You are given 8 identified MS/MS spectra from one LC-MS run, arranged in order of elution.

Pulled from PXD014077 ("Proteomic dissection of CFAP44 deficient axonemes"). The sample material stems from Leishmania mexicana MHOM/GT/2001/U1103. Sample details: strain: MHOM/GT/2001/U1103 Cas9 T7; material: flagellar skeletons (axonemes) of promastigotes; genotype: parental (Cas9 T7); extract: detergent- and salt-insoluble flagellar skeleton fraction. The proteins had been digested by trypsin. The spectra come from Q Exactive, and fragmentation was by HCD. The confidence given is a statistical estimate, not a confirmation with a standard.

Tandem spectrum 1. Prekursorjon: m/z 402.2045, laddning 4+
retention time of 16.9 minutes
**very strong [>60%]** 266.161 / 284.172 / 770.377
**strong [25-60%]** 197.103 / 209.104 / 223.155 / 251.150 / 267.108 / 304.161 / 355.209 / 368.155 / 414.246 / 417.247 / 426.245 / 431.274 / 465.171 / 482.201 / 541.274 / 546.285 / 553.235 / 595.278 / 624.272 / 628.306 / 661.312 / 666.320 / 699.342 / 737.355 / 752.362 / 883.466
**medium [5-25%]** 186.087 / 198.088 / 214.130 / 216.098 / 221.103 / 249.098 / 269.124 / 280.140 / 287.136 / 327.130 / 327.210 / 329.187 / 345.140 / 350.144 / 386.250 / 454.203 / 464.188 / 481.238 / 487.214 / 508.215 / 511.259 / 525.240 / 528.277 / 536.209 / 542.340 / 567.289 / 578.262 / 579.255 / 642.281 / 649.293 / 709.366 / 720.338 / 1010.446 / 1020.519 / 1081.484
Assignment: VAANTEHIAASDAAHK
Match probability: 99%
Organism: Leishmania mexicana
Order taken from the database: V1-E6, H15-K16
Interpreted peaks: 266.161: y2-H2O, 269.124: int(ANT-H2O), 280.140: int(AAH), 284.172: y2, 287.136: int(ANT), 327.130: int(NTE-H2O), 345.140: int(NTE), 350.144: int(TEH-H2O), 355.209: y3, 368.155: int(TEH), 426.245: y4, 481.238: b10-NH3 2+, 482.201: int(NTEH), 541.274: y5, 628.306: y6, 699.342: y7, 752.362: y8-H2O, 770.377: y8, 883.466: y9, 1020.519: y10
Probably co-isolated: GRLSKDEIER/3 at m/z 401.55, with 214.130: b2, 304.161: y2, 414.246: b4, 417.247: y3, 542.340: b5, 546.285: y4, 661.312: y5

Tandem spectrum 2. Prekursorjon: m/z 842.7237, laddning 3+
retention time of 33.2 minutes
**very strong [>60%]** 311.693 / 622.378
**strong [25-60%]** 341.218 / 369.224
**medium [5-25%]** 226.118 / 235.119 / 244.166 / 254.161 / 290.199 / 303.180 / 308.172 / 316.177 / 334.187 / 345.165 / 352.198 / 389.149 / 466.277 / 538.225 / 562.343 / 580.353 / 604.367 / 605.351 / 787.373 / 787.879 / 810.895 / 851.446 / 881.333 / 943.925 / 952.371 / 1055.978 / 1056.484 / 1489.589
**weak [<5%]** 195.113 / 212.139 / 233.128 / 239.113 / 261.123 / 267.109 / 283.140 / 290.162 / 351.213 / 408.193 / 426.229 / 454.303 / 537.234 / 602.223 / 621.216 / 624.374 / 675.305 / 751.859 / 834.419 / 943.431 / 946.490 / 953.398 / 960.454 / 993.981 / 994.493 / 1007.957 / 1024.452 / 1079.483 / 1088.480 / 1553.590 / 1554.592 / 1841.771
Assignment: ITHPQGGM(ox)DAPYFEDNDPRPPR
Match probability: 90%
Organism: Leishmania mexicana
Order taken from the database: I1-H3, P4-D9, P11-D15, N16-D17, P18-R19, P20-R22
Interpreted peaks: 195.113: int(PP), 226.118: int(PQ), 233.128: int(PY-CO), 235.119: int(HP), 239.113: int(TH), 254.161: y2-H2O, 261.123: int(PY), 283.140: int(PQG), 303.180: y5-NH3 2+, 311.693: y5 2+, 334.187: b3-H2O, 351.213: y3-H2O, 352.198: b3, 369.224: y3, 408.193: int(PYF), 426.229: y7 2+, 537.234: int(PYFE), 602.223: int(PQGGM(ox)D), 605.351: y5-NH3, 622.378: y5, 751.859: y12 2+, 787.373: y13 2+, 787.879: y13 2+ isotope, 834.419: y7-NH3, 851.446: y7, 960.454: b10-CH4SO, 1024.452: b10

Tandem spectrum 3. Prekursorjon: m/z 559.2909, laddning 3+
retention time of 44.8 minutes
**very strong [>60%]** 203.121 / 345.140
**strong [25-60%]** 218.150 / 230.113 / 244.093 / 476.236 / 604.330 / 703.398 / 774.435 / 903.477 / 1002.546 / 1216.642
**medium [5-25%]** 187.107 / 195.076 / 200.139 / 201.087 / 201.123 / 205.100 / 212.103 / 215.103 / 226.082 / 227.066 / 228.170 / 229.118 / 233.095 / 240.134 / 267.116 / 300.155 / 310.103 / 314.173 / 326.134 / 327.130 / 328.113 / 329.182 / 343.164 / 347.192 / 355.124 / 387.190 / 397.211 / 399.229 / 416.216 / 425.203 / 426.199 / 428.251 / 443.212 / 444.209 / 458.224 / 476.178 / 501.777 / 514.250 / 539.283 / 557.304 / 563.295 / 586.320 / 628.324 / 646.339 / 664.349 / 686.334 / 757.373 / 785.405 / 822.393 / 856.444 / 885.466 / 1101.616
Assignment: VMTQDVVEAVKEEAK
Match probability: 99%
Organism: Leishmania mexicana
Order taken from the database: V1-Q4, A14-K15
Interpreted peaks: 187.107: int(DV-CO), 200.139: y2-H2O, 201.087: int(EA), 201.123: y2-NH3, 203.121: a2, 205.100: int(MT-CO), 212.103: int(TQ-H2O), 215.103: int(DV), 218.150: y2, 228.170: int(VK), 229.118: int(VE), 230.113: int(TQ), 233.095: int(MT), 244.093: int(QD), 300.155: int(VEA), 314.173: int(DVV), 327.130: int(TQD-H2O), 329.182: y3-H2O, 343.164: int(QDV), 345.140: int(TQD), 347.192: y3, 387.190: int(KEE), 428.251: int(EAVK), 443.212: int(DVVE), 444.209: int(TQDV), 458.224: y4-H2O, 476.178: int(MTQD), 476.236: y4, 501.777: y9 2+, 586.320: y5-H2O, 604.330: y5, 703.398: y6, 774.435: y7, 885.466: y8-H2O, 903.477: y8, 1002.546: y9, 1101.616: y10, 1216.642: y11

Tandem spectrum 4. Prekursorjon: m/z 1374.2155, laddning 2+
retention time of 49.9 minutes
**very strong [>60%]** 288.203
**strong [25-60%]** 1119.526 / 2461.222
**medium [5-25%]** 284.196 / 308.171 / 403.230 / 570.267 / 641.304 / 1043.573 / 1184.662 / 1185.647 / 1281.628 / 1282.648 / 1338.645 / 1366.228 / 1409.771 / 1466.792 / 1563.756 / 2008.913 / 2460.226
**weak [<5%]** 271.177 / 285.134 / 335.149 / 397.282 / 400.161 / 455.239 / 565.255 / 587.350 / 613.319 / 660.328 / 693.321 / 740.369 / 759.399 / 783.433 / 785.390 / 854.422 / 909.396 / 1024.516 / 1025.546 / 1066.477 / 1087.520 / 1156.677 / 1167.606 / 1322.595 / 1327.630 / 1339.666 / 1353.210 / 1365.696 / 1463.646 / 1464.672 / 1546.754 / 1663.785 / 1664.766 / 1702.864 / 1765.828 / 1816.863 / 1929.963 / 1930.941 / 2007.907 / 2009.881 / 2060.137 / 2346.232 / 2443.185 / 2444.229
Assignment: AVLLSSETLNRPQGPPPAC(cam)VGAEDLR
Match probability: 90%
Organism: Leishmania mexicana
Order taken from the database: A1-L3, S5-E7, T8-R11, P12-Q13, P17-C19, G21-E23, L25-R26
Interpreted peaks: 271.177: y2-NH3, 284.196: b3, 288.203: y2, 397.282: b4, 403.230: y3, 660.328: y6, 759.399: y7, 1024.516: y19 2+, 1087.520: y10, 1184.662: b11, 1281.628: y12, 1338.645: y13, 1365.696: precursor-NH3 2+, 1409.771: b13, 1466.792: b14, 1563.756: y15, 1816.863: y17-NH3, 1929.963: y18-NH3, 2443.185: b24-NH3, 2460.226: b24, 2461.222: b24 isotope
Probably co-isolated: VAHFDAVNETTVTQDPISEQMVC(cam)R/2 at m/z 1374.14, with 308.171: b3, 335.149: y2, 455.239: b4, 565.255: y4, 570.267: b5, 641.304: b6, 693.321: y5, 740.369: b7, 909.396: y7, 1119.526: y9, 1663.785: y14, 2007.907: y17

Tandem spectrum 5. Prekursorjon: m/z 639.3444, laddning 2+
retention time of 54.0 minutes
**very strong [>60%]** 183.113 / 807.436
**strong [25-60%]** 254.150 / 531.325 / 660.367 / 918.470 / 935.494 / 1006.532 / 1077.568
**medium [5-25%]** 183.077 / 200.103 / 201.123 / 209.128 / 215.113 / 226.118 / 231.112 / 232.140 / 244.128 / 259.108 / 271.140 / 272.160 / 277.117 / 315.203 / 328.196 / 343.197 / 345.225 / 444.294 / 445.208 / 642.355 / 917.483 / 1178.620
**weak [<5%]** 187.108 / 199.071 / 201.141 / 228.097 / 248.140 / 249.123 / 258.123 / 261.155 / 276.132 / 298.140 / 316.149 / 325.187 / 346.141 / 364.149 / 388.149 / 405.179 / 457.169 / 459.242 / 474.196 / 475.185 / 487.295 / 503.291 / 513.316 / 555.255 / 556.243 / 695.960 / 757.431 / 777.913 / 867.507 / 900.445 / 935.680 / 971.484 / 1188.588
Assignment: VTAAQFESVLGR
Match probability: 99%
Organism: Leishmania mexicana
Order taken from the database: G11-R12
Interpreted peaks: 183.113: b2-H2O, 187.108: int(SV), 200.103: int(AQ), 201.123: b2, 215.113: y2-NH3, 226.118: int(TAA-H2O), 232.140: y2, 244.128: int(TAA), 248.140: int(QF-CO), 249.123: int(FE-CO), 254.150: b3-H2O, 259.108: int(FE-H2O), 271.140: int(AAQ), 272.160: b3, 276.132: int(QF), 277.117: int(FE), 298.140: int(ESV-H2O), 315.203: a4, 316.149: int(ESV), 325.187: b4-H2O, 328.196: y3-NH3, 343.197: b4, 345.225: y3, 346.141: int(FES-H2O), 364.149: int(FES), 405.179: int(QFE), 444.294: y4, 459.242: y8-H2O 2+, 513.316: y5-H2O, 531.325: y5, 642.355: y6-H2O, 660.367: y6, 807.436: y7, 917.483: y8-H2O, 918.470: y8-NH3, 935.494: y8, 1006.532: y9, 1077.568: y10, 1178.620: y11

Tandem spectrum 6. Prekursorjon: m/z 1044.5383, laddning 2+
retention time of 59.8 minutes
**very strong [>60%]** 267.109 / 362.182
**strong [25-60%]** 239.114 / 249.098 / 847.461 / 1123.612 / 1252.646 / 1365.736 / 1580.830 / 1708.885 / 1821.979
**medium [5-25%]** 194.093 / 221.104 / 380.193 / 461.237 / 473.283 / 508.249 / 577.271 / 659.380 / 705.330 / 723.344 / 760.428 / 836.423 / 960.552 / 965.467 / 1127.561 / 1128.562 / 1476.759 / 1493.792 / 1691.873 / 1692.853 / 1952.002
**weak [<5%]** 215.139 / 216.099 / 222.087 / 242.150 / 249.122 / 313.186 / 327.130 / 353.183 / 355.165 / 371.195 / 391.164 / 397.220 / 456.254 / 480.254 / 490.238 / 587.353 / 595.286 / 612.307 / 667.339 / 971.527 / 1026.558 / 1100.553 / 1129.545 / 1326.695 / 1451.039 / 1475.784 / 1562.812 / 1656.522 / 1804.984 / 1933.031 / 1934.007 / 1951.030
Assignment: HELQSQLEYLSTSVNALR
Match probability: 99%
Organism: Leishmania mexicana
Order taken from the database: S13-V14, N15-R18
Interpreted peaks: 216.099: int(QS), 239.114: a2, 242.150: int(LQ), 249.098: b2-H2O, 267.109: b2, 353.183: int(ELQ-H2O), 362.182: b3-H2O, 371.195: int(ELQ), 380.193: b3, 456.254: y4-NH3, 473.283: y4, 480.254: a4, 490.238: b4-H2O, 508.249: b4, 577.271: b5-H2O, 595.286: b5, 612.307: b10-H2O 2+, 659.380: y6, 705.330: b6-H2O, 723.344: b6, 760.428: y7, 836.423: b7, 847.461: y8, 960.552: y9, 965.467: b8, 1123.612: y10, 1252.646: y11, 1365.736: y12, 1475.784: y13-H2O, 1476.759: y13-NH3, 1493.792: y13, 1562.812: y14-H2O, 1580.830: y14, 1691.873: y15-NH3, 1708.885: y15, 1821.979: y16, 1933.031: y17-H2O, 1934.007: y17-NH3, 1951.030: y17

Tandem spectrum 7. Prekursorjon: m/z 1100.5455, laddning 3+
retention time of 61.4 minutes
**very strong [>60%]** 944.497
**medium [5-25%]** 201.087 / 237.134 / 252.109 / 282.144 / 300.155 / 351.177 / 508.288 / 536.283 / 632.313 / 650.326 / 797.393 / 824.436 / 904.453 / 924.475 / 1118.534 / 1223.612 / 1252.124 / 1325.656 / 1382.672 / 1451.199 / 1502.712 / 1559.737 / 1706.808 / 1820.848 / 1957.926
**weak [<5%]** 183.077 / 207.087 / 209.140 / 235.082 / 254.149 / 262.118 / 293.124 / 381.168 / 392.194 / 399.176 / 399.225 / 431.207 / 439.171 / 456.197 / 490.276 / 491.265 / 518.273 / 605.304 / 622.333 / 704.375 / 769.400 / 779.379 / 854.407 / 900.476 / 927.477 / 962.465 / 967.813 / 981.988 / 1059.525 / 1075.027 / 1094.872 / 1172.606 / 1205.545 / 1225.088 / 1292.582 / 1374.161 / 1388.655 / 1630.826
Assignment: EAVVHNFGPLSGEDAEGYVRLDPTQVAC(cam)LR
Match probability: 99%
Organism: Leishmania mexicana
Order taken from the database: E1-A2, P9-L10, G12-E13, A15-E16, G17-R20, P23-R30
Interpreted peaks: 183.077: b2-H2O, 201.087: b2, 209.140: int(VH-CO), 237.134: int(VH), 252.109: int(HN), 262.118: int(NF), 282.144: b3-H2O, 300.155: b3, 351.177: int(VHN), 399.176: int(HNF), 399.225: b4, 431.207: y3-NH3, 456.197: int(HNFG), 508.288: a5, 518.273: b5-H2O, 536.283: b5, 622.333: a6, 632.313: b6-H2O, 650.326: b6, 769.400: a7, 779.379: b7-H2O, 797.393: b7, 824.436: y14 2+, 854.407: b8, 924.475: y16 2+, 927.477: y8-NH3, 944.497: y8, 981.988: y17 2+, 1059.525: y9, 1075.027: y19 2+, 1094.872: precursor-NH3 3+, 1118.534: y20 2+, 1172.606: y10, 1223.612: y22 2+, 1252.124: y23 2+, 1325.656: y24 2+, 1374.161: y25-NH3 2+, 1382.672: y25 2+, 1451.199: y26 2+, 1630.826: y14-NH3

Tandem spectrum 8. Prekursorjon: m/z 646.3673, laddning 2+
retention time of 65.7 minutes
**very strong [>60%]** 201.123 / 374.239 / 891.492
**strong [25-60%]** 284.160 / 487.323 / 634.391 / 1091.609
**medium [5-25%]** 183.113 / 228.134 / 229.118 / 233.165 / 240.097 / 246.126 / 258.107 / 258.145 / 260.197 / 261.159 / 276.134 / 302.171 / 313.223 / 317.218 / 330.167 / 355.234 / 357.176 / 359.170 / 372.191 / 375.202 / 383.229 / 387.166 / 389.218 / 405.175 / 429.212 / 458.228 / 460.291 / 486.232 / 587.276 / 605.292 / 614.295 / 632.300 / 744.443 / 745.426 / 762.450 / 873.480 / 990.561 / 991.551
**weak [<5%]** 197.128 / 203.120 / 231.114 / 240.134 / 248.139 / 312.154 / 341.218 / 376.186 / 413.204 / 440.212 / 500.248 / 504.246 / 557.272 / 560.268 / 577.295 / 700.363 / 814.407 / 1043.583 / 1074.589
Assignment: TVTVEQFLGGIK
Match probability: 99%
Organism: Leishmania mexicana
Order taken from the database: T1-V2, I11-K12
Interpreted peaks: 183.113: b2-H2O, 201.123: b2, 228.134: int(LGG), 229.118: int(VE), 233.165: int(FL-CO), 240.097: int(EQ-H2O), 248.139: int(QF-CO), 258.107: int(EQ), 260.197: y2, 261.159: int(FL), 276.134: int(QF), 284.160: b3-H2O, 302.171: b3, 312.154: int(TVE-H2O), 317.218: y3, 330.167: int(TVE), 341.218: int(LGGI), 357.176: int(VEQ), 374.239: y4, 375.202: int(FLGG), 383.229: b4-H2O, 387.166: int(EQF-H2O), 389.218: int(QFL), 405.175: int(EQF), 458.228: int(TVEQ), 487.323: y5, 504.246: int(VEQF), 634.391: y6, 745.426: y7-NH3, 762.450: y7, 873.480: y8-H2O, 891.492: y8, 990.561: y9, 1074.589: y10-NH3, 1091.609: y10